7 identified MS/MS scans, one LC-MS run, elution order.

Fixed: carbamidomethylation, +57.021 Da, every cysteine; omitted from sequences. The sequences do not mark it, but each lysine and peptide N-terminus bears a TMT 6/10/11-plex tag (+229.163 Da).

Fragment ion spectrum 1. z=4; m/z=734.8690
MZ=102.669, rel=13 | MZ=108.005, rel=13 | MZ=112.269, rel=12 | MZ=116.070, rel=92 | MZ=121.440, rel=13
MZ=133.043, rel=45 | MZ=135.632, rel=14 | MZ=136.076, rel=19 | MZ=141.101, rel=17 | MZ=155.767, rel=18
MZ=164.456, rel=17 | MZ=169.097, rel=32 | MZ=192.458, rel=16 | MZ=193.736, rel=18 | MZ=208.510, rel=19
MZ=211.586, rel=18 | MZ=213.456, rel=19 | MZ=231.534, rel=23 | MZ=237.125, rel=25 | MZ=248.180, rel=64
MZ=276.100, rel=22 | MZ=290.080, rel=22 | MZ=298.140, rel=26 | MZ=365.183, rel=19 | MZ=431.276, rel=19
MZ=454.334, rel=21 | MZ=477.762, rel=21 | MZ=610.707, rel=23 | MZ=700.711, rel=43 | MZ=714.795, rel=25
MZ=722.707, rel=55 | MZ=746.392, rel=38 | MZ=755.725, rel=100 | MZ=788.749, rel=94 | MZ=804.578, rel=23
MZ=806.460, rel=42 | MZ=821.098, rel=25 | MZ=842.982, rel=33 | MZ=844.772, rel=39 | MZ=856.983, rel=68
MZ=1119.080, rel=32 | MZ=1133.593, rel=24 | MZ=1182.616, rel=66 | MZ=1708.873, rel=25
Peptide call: YTCQVTHEGSTVEKSVVPAECP
Certainty: 0.90
Other contenders: n/a
Molecular formula: C120[13C]8H204N30[15N]2O42S2; Backbone bonds with an ion: 7 of 21; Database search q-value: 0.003; Measured neutral mass: 2935.447 Da; Order taken from the database: Y1-S15
Peak identities:
  116.070 y1 +P
  276.100 y2 +C
  722.707 b15^3
  755.725 b16^3 +V
  1182.616 b17^2 +V
  788.749 b17^3
  821.098 b18^3 +P
  844.772 b19^3 +A
  298.140 int. PAE
  133.043 imm C(cam)
  136.076 imm Y

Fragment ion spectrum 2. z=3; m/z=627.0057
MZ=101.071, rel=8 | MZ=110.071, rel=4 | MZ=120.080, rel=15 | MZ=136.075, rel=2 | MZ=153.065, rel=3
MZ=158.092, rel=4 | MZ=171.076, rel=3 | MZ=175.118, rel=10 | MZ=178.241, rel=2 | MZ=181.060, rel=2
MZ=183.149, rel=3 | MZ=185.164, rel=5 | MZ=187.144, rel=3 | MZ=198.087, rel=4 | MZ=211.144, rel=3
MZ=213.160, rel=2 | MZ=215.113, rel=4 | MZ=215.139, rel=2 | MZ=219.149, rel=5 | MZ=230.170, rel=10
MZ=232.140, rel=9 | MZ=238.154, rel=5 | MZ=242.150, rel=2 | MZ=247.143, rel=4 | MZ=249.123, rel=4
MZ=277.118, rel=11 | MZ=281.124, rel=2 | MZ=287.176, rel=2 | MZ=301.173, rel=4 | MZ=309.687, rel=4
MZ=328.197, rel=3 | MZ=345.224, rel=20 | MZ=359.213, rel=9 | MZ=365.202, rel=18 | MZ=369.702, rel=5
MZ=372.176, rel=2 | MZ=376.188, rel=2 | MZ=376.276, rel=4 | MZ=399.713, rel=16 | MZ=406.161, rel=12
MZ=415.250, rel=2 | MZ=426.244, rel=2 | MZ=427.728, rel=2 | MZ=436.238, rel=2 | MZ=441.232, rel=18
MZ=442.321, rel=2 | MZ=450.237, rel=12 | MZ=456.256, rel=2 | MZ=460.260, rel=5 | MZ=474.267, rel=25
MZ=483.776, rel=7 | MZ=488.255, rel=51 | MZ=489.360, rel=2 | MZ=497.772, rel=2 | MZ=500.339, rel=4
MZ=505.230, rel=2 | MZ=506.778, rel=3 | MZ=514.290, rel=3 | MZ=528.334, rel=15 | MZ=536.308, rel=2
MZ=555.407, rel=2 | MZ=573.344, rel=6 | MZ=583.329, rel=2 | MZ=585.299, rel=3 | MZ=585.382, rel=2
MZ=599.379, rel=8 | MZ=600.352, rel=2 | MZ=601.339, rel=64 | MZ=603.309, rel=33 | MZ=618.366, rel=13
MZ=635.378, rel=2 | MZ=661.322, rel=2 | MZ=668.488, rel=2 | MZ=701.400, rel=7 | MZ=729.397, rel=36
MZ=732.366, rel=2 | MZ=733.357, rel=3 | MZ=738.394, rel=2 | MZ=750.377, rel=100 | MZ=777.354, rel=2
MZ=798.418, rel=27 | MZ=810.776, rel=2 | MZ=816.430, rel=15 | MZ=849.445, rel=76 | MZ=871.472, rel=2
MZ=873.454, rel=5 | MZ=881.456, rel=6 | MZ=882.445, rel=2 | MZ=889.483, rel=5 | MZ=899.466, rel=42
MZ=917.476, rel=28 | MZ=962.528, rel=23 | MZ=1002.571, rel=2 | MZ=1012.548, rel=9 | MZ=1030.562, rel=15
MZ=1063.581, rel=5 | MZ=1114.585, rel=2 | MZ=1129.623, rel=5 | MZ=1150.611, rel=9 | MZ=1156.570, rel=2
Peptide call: EELQSTLVFEEIGR
Certainty: 0.99
Other contenders: n/a
Molecular formula: C80[13C]4H136N19[15N]O28; Backbone bonds with an ion: 13 of 13; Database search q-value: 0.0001; Measured neutral mass: 1877.995 Da; Order taken from the database: none
Peak identities:
  175.118 y1 +R
  232.140 y2 +G
  345.224 y3 +I
  474.267 y4 +E
  603.309 y5 +E
  750.377 y6 +F
  849.445 y7 +V
  962.528 y8 +L
  1063.581 y9 +T
  1150.611 y10 +S
  359.213 b1 +E
  488.255 b2 +E
  601.339 b3 +L
  729.397 b4 +Q
  816.430 b5 +S
  917.476 b6 +T
  1030.562 b7 +L
  1129.623 b8 +V
  158.092 y1-NH3
  215.113 y2-NH3
  328.197 y3-NH3
  456.256 y4-H2O
  585.299 y5-H2O
  732.366 y6-H2O
  733.357 y6-NH3
  583.329 b3-H2O
  798.418 b5-H2O
  899.466 b6-H2O
  1012.548 b7-H2O
  460.260 a2
  573.344 a3
  701.400 a4
  889.483 a6
  1002.571 a7
  185.164 int. LV-CO
  187.144 int. TL-CO
  213.160 int. LV
  215.139 int. TL
  219.149 int. VF-CO
  242.150 int. LQ
  247.143 int. VF
  249.123 int. FE-CO
  277.118 int. FE
  372.176 int. EEI
  376.188 int. VFE
  406.161 int. FEE
  505.230 int. VFEE
  101.071 imm Q
  120.080 imm F
  230.170 cleaved tag

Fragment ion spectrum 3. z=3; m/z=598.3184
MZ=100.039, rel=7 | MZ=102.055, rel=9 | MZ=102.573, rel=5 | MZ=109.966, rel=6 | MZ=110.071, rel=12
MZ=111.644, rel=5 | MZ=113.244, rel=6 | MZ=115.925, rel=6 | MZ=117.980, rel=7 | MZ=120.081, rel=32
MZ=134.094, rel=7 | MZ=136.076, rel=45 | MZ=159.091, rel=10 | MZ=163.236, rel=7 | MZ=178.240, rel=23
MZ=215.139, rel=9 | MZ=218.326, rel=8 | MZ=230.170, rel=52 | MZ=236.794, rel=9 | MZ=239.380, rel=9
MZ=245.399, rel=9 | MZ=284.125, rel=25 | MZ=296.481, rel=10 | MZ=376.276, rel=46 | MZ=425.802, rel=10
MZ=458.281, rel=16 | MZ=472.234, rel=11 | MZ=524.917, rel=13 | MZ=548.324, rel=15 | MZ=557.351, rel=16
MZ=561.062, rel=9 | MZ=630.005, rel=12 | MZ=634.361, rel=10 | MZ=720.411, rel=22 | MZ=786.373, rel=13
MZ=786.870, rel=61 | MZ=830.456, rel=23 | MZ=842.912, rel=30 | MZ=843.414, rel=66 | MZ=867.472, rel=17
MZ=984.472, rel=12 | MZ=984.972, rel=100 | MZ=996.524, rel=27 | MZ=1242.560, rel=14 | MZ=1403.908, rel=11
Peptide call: LDVYFEYEEK
Certainty: 0.99
Other contenders: n/a
Molecular formula: C79[13C]8H127N13[15N]2O25; Backbone bonds with an ion: 6 of 9; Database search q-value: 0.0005; Measured neutral mass: 1791.933 Da; Order taken from the database: L1-D2, F5-E6
Peak identities:
  376.276 y1 +K
  634.361 y3 +EE
  458.281 b2 +LD
  557.351 b3 +V
  720.411 b4 +Y
  996.524 b6 +FE
  102.055 imm E
  120.081 imm F
  136.076 imm Y
  230.170 cleaved tag

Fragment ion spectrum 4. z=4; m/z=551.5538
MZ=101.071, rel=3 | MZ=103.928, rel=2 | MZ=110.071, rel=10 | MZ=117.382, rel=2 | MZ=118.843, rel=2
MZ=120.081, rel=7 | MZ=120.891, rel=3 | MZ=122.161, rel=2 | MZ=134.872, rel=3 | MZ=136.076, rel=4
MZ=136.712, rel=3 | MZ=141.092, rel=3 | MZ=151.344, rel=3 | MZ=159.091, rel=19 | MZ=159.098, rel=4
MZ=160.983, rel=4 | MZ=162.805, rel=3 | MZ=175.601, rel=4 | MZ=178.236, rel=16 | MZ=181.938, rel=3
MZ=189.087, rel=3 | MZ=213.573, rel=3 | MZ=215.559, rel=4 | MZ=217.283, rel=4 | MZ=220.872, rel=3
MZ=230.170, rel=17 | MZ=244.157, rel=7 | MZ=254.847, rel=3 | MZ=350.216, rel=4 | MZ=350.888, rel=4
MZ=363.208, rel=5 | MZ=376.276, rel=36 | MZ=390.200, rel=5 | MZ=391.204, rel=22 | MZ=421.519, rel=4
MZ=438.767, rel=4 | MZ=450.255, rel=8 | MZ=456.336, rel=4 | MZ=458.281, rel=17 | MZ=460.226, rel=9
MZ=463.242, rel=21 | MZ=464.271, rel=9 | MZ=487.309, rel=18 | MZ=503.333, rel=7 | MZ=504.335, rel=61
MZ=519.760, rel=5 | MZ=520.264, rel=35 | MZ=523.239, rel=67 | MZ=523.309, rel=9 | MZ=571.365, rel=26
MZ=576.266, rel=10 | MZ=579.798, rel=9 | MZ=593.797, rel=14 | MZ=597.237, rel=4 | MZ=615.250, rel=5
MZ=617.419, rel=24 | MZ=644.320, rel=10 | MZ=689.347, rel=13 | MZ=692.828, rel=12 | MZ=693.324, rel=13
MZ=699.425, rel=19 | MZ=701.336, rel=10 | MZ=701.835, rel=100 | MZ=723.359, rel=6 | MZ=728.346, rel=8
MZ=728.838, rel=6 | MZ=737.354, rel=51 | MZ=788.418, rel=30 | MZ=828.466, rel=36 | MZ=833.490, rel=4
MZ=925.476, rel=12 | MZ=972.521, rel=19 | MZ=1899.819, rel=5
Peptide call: ACDLVHNFTDAIIQK
Certainty: 0.98
Other contenders: n/a
Molecular formula: C92[13C]8H161N23[15N]2O28S; Backbone bonds with an ion: 12 of 14; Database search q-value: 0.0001; Measured neutral mass: 2202.186 Da; Order taken from the database: A1-D3
Peak identities:
  376.276 y1 +K
  504.335 y2 +Q
  617.419 y3 +I
  576.266 b3 +ACD
  689.347 b4 +L
  788.418 b5 +V
  925.476 b6 +H
  463.242 b6^2
  520.264 b7^2 +N
  593.797 b8^2 +F
  644.320 b9^2 +T
  701.835 b10^2 +D
  737.354 b11^2 +A
  487.309 y2-NH3
  244.157 y2-NH3^2
  692.828 b10-H2O^2
  693.324 b10-NH3^2
  728.346 b11-H2O^2
  728.838 b11-NH3^2
  350.216 int. LVH
  101.071 imm Q
  110.071 imm H
  120.081 imm F
  230.170 cleaved tag

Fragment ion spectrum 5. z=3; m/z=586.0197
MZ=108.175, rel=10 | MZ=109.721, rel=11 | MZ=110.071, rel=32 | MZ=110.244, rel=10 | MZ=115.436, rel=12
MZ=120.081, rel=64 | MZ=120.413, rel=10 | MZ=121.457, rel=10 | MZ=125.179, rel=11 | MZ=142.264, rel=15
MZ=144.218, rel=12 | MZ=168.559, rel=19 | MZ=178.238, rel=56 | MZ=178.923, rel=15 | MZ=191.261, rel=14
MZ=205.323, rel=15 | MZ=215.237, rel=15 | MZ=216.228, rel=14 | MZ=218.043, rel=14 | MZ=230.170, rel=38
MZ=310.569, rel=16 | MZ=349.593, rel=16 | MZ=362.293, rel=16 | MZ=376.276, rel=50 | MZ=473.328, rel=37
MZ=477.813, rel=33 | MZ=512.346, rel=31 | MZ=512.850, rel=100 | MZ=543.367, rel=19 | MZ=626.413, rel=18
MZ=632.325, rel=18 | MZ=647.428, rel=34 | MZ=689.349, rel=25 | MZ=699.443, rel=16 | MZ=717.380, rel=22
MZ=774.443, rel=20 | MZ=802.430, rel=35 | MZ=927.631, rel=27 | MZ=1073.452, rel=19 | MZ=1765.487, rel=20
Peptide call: ELCGLPPIASLK
Certainty: 0.90
Other contenders: n/a
Molecular formula: C74[13C]8H140N16[15N]2O21S; Backbone bonds with an ion: 5 of 11; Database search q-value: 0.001; Measured neutral mass: 1755.037 Da; Order taken from the database: E1-C3, P6-I8, A9-L11
Peak identities:
  376.276 y1 +K
  647.428 y4 +ASL
  477.813 y7^2 +PPI
  632.325 b3 +ELC
  689.349 b4 +G
  802.430 b5 +L
  774.443 a5
  230.170 cleaved tag

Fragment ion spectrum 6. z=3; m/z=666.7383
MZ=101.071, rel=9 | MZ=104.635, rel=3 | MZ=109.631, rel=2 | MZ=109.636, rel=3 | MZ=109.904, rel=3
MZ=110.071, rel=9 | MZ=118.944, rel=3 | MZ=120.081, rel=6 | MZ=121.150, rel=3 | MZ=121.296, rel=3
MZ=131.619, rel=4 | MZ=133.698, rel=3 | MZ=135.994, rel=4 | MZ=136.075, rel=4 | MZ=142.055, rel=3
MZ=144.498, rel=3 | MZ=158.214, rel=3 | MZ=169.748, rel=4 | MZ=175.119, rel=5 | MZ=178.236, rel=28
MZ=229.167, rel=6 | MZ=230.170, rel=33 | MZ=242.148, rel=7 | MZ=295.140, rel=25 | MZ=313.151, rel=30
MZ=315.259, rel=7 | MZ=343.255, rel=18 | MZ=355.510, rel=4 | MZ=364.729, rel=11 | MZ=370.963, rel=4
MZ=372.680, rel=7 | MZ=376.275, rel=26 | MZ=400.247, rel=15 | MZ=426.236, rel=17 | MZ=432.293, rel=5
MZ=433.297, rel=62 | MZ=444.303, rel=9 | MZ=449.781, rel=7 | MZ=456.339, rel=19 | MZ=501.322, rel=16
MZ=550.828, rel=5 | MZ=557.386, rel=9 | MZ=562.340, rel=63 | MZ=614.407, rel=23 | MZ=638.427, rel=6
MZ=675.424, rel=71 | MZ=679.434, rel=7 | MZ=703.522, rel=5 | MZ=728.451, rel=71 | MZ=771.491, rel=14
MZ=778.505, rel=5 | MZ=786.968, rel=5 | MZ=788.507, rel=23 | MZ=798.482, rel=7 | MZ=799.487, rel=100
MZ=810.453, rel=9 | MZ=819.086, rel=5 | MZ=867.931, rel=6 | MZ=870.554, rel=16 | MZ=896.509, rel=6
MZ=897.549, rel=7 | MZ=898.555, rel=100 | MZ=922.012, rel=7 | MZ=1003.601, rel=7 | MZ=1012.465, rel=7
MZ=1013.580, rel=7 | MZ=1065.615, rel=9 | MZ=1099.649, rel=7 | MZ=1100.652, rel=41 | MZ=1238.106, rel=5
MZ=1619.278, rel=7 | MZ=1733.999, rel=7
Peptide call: LTGLNAVPSQILEGK
Certainty: 0.99
Other contenders: n/a
Molecular formula: C84[13C]8H158N20[15N]2O26; Backbone bonds with an ion: 13 of 14; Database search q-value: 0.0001; Measured neutral mass: 1997.193 Da; Order taken from the database: S9-Q10
Peak identities:
  376.275 y1 +K
  433.297 y2 +G
  562.340 y3 +E
  675.424 y4 +L
  788.507 y5 +I
  1003.601 y7 +SQ
  1100.652 y8 +P
  550.828 y8^2
  343.255 b1 +L
  444.303 b2 +T
  501.322 b3 +G
  614.407 b4 +L
  728.451 b5 +N
  799.487 b6 +A
  898.555 b7 +V
  449.781 y6-H2O^2
  1065.615 b9-NH3
  315.259 a1
  771.491 a6
  242.148 int. QI
  295.140 int. PSQ-H2O
  313.151 int. PSQ
  426.236 int. PSQI
  101.071 imm Q
  230.170 cleaved tag

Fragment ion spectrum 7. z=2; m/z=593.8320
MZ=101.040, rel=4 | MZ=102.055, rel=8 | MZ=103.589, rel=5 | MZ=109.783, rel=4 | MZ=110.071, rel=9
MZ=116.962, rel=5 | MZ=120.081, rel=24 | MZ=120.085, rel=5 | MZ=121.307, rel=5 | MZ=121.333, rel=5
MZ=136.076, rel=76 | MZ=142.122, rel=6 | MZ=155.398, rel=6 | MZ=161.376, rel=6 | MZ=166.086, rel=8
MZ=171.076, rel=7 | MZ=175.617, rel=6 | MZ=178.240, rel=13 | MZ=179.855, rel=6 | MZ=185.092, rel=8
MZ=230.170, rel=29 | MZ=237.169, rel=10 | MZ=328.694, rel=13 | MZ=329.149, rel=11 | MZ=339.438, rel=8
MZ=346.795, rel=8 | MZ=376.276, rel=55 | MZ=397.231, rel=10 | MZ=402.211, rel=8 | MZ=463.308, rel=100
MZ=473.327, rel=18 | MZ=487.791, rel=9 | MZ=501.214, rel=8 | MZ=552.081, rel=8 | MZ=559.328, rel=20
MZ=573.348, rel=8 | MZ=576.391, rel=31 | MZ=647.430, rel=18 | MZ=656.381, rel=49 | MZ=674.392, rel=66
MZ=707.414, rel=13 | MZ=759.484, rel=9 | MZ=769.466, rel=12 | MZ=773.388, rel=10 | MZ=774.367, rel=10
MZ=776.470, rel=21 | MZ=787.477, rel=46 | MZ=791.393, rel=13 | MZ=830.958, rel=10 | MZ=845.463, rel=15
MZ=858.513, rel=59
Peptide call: TELTLAYF
Certainty: 0.99
Other contenders: n/a
Molecular formula: C54[13C]4H88N9[15N]O16; Backbone bonds with an ion: 5 of 7; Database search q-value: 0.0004; Measured neutral mass: 1185.649 Da; Order taken from the database: T1-L3
Peak identities:
  166.086 y1 +F
  329.149 y2 +Y
  573.348 b3 +TEL
  674.392 b4 +T
  787.477 b5 +L
  858.513 b6 +A
  656.381 b4-H2O
  769.466 b5-H2O
  759.484 a5
  102.055 imm E
  120.081 imm F
  136.076 imm Y
  230.170 cleaved tag

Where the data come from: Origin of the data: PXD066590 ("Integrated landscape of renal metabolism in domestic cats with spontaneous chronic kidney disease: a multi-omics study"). The sample is from Felis catus. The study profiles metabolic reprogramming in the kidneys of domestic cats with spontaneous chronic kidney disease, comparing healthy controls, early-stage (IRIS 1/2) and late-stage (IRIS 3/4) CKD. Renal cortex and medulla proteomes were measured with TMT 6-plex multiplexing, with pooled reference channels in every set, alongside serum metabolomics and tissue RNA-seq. Proteolysis was carried out with trypsin. Instrument | Orbitrap Fusion Lumos.